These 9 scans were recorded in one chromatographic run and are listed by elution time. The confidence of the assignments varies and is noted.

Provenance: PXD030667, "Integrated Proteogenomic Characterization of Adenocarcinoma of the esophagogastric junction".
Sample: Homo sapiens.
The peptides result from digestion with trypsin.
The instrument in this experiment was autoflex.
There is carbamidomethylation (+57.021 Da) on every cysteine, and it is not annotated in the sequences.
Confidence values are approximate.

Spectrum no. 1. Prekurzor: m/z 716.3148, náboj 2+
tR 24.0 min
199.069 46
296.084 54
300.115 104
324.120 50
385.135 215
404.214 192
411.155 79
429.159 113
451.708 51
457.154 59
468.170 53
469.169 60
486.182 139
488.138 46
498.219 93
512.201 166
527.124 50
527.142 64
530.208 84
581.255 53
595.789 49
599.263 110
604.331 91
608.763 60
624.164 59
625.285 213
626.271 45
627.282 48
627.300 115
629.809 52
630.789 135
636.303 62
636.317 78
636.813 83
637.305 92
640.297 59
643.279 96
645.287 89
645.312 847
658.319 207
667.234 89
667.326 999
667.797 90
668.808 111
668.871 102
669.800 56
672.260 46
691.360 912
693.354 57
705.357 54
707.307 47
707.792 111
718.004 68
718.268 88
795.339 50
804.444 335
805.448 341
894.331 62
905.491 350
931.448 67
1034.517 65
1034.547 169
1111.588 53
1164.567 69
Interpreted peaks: 300.115: b3-H3PO4; 404.214: y3; 429.159: b4-H3PO4; 527.142: b4; 530.208: b5-H3PO4; 604.331: y5; 667.326: precursor-H3PO4++; 691.360: y6; 707.307: precursor-H2O++; 707.792: precursor-NH3++; 804.444: y7; 805.448: y7 iso1; 905.491: y8; 1034.547: y9
Shortlist:
* TS[Phospho]EETISTVQEK [55%]
* T[Phospho]SEETISTVQEK [40%]
Localization is not certain.

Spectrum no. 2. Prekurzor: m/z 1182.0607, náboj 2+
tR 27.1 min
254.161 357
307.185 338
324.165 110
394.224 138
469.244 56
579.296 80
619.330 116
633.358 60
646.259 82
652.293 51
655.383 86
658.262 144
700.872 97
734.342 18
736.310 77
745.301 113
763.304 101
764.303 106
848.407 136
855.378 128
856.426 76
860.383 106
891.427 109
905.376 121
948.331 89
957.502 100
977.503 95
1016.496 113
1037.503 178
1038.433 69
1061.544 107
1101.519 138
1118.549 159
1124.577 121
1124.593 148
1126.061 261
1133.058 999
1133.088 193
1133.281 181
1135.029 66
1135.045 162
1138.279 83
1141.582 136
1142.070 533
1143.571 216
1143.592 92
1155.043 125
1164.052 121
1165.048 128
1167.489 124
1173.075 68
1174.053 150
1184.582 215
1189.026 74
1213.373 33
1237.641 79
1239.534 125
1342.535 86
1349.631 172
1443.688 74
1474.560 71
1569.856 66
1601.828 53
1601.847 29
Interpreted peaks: 254.161: b2; 307.185: b3-H2O; 394.224: b4-H3PO4; 619.330: y12++; 658.262: b6-H2O; 745.301: b7-H2O; 763.304: b7; 860.383: b8; 891.427: b9-H3PO4; 1124.577: y11; 1133.058: precursor-H3PO4++; 1141.582: b11-H3PO4; 1173.075: precursor-H2O++; 1237.641: y12; 1239.534: b11
Shortlist:
* RPAS[Phospho]PSSPEHLPATPAESPAQR [80%]
* RPASPSS[Phospho]PEHLPATPAESPAQR [5%]
* another sequence or form [15%]
Localization is not certain.

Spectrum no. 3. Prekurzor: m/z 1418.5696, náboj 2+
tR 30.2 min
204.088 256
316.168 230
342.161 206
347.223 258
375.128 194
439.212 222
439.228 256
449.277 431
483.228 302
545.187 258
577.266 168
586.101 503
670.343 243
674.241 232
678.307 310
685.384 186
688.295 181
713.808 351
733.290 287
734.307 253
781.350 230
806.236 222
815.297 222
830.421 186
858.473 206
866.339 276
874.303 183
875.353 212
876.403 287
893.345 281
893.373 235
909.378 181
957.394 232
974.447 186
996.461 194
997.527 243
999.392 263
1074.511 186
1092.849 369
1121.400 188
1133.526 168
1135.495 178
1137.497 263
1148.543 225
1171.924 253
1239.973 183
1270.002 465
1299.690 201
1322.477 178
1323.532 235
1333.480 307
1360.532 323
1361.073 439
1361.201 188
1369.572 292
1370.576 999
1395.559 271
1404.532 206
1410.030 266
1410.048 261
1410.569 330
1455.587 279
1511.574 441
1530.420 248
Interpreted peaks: 347.223: y3; 577.266: b5; 678.307: y12++; 688.295: b6-H2O; 858.473: y8; 875.353: b8-NH3; 1360.532: y24-NH3++; 1369.572: precursor-H3PO4++; 1410.048: precursor-NH3++
Shortlist:
* VNFSEEGETEEDDQDSS[Phospho]HSSVTTVK [20%]
* VNFSEEGETEEDDQDS[Phospho]SHSSVTTVK [20%]
* VNFSEEGETEEDDQDSSHSS[Phospho]VTTVK [5%]
* another sequence or form [55%]
Localization is not certain.

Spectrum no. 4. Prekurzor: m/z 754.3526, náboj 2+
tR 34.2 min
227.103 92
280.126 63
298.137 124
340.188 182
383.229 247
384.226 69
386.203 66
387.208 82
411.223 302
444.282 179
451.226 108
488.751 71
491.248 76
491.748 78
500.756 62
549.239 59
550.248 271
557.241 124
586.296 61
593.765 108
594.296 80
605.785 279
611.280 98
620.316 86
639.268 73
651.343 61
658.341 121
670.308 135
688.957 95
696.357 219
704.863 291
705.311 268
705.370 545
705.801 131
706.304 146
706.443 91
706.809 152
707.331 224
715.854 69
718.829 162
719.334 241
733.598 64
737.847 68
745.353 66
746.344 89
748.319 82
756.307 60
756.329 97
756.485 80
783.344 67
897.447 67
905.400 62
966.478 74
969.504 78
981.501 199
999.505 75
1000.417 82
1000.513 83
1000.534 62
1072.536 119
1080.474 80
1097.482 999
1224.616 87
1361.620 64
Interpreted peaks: 280.126: b3-H2O; 298.137: b3; 340.188: internal PEL; 383.229: a4; 411.223: b4; 444.282: y4; 549.239: y10++; 605.785: y11++; 611.280: y5; 670.308: y12++; 705.370: precursor-H3PO4++; 718.829: y13++; 719.334: y13++ iso1; 745.353: precursor-H2O++; 897.447: b9; 999.505: y10-H3PO4; 1000.417: y9; 1000.513: y10-H3PO4 iso1; 1080.474: y10-NH3; 1097.482: y10; 1361.620: b13
Shortlist:
* APELPNTSSS[Phospho]PSLK [75%]
* APELPNT[Phospho]SSSPSLK [15%]
* APELPNTS[Phospho]SSPSLK [5%]
Localization is not certain.

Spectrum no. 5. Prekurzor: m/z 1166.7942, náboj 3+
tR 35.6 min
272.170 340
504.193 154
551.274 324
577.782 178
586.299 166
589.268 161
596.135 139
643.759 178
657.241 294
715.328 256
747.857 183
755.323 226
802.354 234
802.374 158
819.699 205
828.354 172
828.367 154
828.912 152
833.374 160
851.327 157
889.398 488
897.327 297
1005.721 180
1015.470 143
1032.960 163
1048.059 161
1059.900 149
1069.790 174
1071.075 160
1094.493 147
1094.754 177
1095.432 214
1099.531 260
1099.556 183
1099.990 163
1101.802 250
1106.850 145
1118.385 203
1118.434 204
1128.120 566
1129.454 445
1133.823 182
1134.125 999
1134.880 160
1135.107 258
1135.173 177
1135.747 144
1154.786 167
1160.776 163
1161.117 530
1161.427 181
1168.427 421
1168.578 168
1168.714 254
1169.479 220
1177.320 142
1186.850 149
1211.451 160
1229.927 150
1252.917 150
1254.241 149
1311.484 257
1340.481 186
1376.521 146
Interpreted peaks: 272.170: y2; 586.299: y5; 715.328: y6; 755.323: y14++; 802.374: y7; 889.398: y8; 1059.900: b18++; 1099.531: y10; 1134.125: precursor-H3PO4+++; 1160.776: precursor-H2O+++; 1161.117: precursor-NH3+++; 1168.578: y11-H3PO4; 1211.451: b10-NH3; 1340.481: b24-NH3++
Shortlist:
* ESES[Phospho]ALMEDRDESEVSDEGGS[Phospho]PISSEGQEPR [20%]
* ESESALMEDRDES[Phospho]EVSDEGGS[Phospho]PISSEGQEPR [15%]
* ESESALMEDRDESEVS[Phospho]DEGGS[Phospho]PISSEGQEPR [15%]
* ES[Phospho]ESALMEDRDESEVSDEGGS[Phospho]PISSEGQEPR [15%]
* another sequence or form [35%]
Localization is not certain.

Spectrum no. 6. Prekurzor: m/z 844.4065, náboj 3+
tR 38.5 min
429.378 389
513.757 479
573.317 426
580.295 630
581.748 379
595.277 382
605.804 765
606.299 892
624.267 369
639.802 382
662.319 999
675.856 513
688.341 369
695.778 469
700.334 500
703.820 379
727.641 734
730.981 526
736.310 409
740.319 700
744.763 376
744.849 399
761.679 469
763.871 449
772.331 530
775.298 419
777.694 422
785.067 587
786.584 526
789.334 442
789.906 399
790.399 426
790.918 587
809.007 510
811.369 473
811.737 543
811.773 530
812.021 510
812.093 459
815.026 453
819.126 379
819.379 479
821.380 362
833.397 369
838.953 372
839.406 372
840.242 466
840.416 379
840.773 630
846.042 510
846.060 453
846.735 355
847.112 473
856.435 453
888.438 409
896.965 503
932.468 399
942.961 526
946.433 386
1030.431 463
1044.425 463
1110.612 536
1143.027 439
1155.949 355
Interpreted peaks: 573.317: y5; 688.341: b12-H2O++; 740.319: y6; 790.918: y15-H3PO4++; 811.737: precursor-H3PO4+++; 838.953: b15++; 856.435: y8-H3PO4
Shortlist:
* KVQCISHEINPSAIVDS[Phospho]PVETK [60%]
* T[Phospho]SPVADAAGWVDVDKETLQHRR [10%]
* another sequence or form [30%]
Another sequence also explains some of the peaks.

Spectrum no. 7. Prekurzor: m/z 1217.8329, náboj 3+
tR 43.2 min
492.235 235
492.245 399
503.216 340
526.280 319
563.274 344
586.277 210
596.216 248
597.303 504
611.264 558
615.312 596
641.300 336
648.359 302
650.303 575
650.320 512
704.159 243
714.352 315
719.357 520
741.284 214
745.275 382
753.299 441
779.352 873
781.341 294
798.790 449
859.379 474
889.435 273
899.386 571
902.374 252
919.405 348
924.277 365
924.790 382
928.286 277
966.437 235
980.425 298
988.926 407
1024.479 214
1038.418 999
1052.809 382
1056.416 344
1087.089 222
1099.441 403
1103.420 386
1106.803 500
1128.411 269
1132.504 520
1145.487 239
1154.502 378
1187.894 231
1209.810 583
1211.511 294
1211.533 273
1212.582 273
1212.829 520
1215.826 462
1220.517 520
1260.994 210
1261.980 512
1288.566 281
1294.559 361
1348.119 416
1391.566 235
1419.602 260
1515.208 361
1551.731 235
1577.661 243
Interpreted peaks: 492.245: y4; 563.274: y5; 597.303: b6-H2O; 615.312: b6; 650.303: y6; 779.352: y7; 859.379: b8; 988.926: y20-H3PO4++; 1132.504: b11; 1211.511: y24-H3PO4++; 1211.533: b12-H2O; 1220.517: y12-H3PO4; 1577.661: b15
Shortlist:
* SMPVSLEDSGEPTSCPATDAETAS[Phospho]EGSVESASETR [50%]
* SMPVSLEDSGEPTSCPATDAETASEGS[Phospho]VESASETR [35%]
* another sequence or form [15%]
Localization is not certain.

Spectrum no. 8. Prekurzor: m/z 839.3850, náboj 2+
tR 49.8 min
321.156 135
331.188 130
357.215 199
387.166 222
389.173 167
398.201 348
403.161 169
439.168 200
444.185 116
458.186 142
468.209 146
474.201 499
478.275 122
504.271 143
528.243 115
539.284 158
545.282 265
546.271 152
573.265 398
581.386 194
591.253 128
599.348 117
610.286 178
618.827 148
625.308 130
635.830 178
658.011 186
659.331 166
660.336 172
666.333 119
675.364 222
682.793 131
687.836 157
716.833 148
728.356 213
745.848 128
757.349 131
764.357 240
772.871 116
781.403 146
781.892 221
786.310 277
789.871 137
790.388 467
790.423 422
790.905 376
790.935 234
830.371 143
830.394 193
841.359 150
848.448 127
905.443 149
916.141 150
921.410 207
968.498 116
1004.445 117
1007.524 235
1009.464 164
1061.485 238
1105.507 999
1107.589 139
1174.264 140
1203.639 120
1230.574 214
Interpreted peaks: 387.166: internal PSMA; 403.161: b4; 474.201: b5; 504.271: y10-H3PO4++; 573.265: b6; 757.349: b8; 790.388: precursor-H3PO4++; 830.394: precursor-H2O++; 921.410: y8; 1007.524: y10-H3PO4; 1105.507: y10
Shortlist:
* SPSMAVPSPGWVAS[Phospho]PK [85%]
* another sequence or form [15%]

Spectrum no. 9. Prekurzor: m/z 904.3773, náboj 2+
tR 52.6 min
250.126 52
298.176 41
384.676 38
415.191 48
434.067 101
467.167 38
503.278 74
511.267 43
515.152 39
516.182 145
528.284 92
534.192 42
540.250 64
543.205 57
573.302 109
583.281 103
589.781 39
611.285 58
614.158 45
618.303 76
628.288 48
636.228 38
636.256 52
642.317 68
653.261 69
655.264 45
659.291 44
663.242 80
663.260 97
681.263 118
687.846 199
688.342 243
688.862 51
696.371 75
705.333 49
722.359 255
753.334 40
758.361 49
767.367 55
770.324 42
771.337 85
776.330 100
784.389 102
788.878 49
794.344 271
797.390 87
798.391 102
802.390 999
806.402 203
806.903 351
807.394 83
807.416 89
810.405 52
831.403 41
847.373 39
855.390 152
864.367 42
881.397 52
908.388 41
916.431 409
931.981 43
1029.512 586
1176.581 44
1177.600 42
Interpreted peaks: 434.067: b3; 503.278: y4; 534.192: b5-H3PO4; 573.302: internal PTFLN; 614.158: b5-H2O; 618.303: y5; 681.263: b6-H3PO4; 687.846: y12++; 688.342: y12++ iso1; 705.333: y6; 722.359: y13-H3PO4++; 771.337: y13++; 794.344: b7-H3PO4; 802.390: y7; 855.390: precursor-H3PO4++; 908.388: b8-H3PO4; 916.431: y8; 1029.512: y9; 1176.581: y10
Shortlist:
* S[Phospho]VS[Phospho]PTFLNPSDENLK [99%]